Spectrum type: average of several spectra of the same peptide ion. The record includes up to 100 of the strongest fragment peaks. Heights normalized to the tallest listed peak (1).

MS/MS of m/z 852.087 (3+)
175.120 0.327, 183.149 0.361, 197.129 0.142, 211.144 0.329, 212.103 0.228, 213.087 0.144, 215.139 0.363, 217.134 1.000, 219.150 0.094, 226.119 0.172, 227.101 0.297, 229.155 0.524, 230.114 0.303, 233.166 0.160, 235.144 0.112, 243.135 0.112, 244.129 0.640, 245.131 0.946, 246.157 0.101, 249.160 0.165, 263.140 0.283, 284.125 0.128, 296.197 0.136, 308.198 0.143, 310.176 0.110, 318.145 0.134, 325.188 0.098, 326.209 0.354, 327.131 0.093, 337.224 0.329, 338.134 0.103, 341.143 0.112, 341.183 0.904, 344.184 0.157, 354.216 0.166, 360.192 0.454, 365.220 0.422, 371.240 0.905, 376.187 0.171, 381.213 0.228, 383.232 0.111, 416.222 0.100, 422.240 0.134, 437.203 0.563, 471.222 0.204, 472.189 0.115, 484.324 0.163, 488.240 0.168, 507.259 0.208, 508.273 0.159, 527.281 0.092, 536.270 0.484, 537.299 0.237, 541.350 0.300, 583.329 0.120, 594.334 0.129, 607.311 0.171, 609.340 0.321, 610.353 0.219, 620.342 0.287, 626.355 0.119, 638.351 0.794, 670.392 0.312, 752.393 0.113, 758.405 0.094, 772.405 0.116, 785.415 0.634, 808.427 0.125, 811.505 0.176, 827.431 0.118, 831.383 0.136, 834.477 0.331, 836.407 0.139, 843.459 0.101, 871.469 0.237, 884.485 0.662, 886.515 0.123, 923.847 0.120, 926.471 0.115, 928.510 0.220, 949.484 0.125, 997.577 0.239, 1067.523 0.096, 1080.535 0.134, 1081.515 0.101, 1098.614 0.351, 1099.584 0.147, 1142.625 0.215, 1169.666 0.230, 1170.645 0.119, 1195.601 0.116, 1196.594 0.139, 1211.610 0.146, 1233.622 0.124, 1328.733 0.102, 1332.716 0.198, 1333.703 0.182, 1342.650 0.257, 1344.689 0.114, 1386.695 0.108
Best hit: LFDW(+47.98)GGAENLAYATLVDEGIPVR, probability 0.99
Modified residues: trioxidation on W4 | Elemental formula: C115H172N28O38 | Calculated mass: 2553.2387 Da | Cleavages seen: 12 of 22 | From protein: 2-oxoglutarate dehydrogenase E1 component (sucA, P0AFG3) | Protein's organism: Escherichia coli | Residues the ladder does not order: L1-D3, W4-A11, P21-V22
Peaks accounted for:
175.120  y_1+
371.240  y_3+
484.324  y_4+
541.350  y_5+
670.392  y_6+
785.415  y_7+
884.485  y_8+
997.577  y_9+
1098.614  y_10+
1169.666  y_11+
1332.716  y_12+
376.187  b_3+
354.216  y_3-NH3+
871.469  y_16-H2O++
1081.515  y_20-NH3++
233.166  a_2+
1333.703  y_12+ iso1

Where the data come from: This sample is of Escherichia coli origin. Ion dissociation was performed by HCD.